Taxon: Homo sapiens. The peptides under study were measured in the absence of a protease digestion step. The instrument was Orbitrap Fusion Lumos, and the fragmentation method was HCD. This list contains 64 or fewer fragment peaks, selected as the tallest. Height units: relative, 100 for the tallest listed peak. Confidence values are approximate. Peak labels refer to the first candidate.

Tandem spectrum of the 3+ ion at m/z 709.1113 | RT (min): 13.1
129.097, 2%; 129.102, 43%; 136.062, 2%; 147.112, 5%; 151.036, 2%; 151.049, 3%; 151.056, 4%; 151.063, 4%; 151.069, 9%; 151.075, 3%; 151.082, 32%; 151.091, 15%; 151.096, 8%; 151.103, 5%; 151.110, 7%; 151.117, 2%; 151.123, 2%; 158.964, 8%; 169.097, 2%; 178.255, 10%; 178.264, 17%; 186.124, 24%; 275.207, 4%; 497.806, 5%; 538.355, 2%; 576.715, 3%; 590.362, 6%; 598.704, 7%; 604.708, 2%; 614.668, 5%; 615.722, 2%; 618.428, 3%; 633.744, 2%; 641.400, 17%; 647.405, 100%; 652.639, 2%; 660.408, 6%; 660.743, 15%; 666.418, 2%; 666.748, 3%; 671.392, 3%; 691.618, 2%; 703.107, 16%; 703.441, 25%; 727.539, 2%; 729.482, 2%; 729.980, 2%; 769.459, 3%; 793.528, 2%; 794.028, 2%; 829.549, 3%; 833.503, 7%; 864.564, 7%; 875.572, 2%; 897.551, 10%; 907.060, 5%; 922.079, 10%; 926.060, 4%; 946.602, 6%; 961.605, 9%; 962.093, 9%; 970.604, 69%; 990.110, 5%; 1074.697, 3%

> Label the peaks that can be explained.
647.405 y18^3+ | 970.604 y18^2+ | 129.102 y1-H2O | 703.441 precursor-NH3^3+ | 186.124 b2 | 703.107 precursor-H2O^3+ | 922.079 y17^2+ | 961.605 y18-H2O^2+ | 962.093 y18-NH3^2+ | 864.564 y16^2+ | 946.602 y8 | 590.362 b12^2+ | 990.110 b19^2+ | 147.112 y1 | 275.207 y2 | 926.060 b18^2+ | 618.428 y5 | 1074.697 y9 | 729.980 y13^2+ isotope | 169.097 b2-NH3 | 794.028 y14^2+ isotope | 875.572 y7 | 793.528 y14^2+ | 729.482 y13^2+

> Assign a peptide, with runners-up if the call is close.
GKPDAAKKGVVKAEKSKKKK - 0.99